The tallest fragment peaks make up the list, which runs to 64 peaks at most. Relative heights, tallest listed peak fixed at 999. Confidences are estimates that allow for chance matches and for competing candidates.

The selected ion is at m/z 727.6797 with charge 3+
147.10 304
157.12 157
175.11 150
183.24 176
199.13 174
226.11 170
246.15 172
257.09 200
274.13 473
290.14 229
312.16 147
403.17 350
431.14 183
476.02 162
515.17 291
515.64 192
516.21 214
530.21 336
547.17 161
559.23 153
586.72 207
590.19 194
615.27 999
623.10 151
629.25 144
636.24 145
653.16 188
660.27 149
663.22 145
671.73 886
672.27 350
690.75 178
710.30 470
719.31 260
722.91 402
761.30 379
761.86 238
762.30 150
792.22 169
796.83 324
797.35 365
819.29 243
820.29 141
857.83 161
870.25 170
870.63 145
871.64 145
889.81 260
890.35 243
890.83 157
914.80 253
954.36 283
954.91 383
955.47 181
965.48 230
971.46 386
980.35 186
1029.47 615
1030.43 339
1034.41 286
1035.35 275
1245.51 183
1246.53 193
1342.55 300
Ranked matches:
#1 IC(+57.02)EWAFESEPLFLQHM(+15.99)K - firm
PTMs: carbamidomethylation on C2 and oxidation on M16
Elemental formula: C100H145N23O28S2
Intensity explained: 34%
Species: Mus musculus
Interpreted peaks:
147.10,y(1)
246.15,a(2)
274.13,b(2)
403.17,b(3)
431.14,y(3)
515.17,y(8)++
559.23,y(4)
660.27,b(5)
672.27,y(5)
761.30,y(12)++
797.35,y(13)++
819.29,y(6)
820.29,y(6) isotope
889.81,y(14)++
954.91,y(15)++
1029.47,y(8)
1030.43,y(8) isotope
1034.41,y(16)++
1245.51,y(10)

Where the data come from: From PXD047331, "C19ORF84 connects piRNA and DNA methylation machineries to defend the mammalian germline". In terms of species, the sample is from Mus musculus. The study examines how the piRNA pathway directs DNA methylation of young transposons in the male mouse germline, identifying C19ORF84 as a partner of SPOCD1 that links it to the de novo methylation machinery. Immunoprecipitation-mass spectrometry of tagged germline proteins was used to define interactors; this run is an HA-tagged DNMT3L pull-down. Protease for the digest: trypsin. Fragment spectra were generated by HCD and measured on Orbitrap Fusion Lumos. MS2 resolution: low (0.5 m/z tolerance).